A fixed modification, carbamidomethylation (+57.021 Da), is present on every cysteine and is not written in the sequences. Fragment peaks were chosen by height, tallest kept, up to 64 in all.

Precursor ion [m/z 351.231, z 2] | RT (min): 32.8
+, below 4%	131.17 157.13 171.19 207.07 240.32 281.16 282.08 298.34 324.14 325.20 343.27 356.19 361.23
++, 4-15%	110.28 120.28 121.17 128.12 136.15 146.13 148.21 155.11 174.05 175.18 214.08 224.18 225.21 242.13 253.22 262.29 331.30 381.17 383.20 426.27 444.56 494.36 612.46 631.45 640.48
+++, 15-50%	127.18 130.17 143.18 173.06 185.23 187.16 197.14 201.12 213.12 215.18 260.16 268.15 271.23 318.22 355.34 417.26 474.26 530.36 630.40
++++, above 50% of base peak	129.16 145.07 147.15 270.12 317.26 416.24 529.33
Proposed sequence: ATLVGLK
Chance of being right: 99%
PTMs: none | Molecular formula: C32H60N8O9 | Calculated monoisotopic mass: 700.4483 Da | Bonds covered: 6 of 6 | Source protein: Large ribosomal subunit protein uL30 (rpmD, A9W4S2) | Measured neutral mass: 700.447 Da | Residues the ladder does not order: none
Matched peaks:
| m/z | ion |
|---|---|
| 147.15 | y1 |
| 260.16 | y2 |
| 317.26 | y3 |
| 416.24 | y4 |
| 529.33 | y5 |
| 630.40 | y6 |
| 173.06 | b2 |
| 129.16 | y1-H2O |
| 242.13 | y2-H2O |
| 612.46 | y6-H2O |
| 155.11 | b2-H2O |
| 268.15 | b3-H2O |
| 145.07 | a2 |
| 417.26 | y4+i |
| 530.36 | y5+i |

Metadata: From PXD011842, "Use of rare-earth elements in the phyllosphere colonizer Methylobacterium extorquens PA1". The sample was obtained from Methylorubrum extorquens PA1. The protease used was trypsin. Fragmentation: HCD; instrument: Orbitrap Fusion. Expect fragment mass errors of up to 0.5 m/z.